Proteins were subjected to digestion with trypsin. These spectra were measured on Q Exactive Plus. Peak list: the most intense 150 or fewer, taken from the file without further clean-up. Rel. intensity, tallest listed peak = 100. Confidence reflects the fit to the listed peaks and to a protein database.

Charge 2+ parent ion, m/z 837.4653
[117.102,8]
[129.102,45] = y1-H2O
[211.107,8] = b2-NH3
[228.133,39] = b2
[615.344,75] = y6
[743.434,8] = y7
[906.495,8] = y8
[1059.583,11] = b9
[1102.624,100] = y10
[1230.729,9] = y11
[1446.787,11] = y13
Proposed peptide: VQTDKPVYKPGQSVK
Confidence in the match: 0.90
Theoretical neutral mass: 1672.9148 Da
Error: +0.7 ppm
Bond coverage: 6 of 14
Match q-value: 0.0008
Specificity: one end was not made by the enzyme
Stretches of unproven order: V1-Q2, T3-D4, P6-V7, P10-K15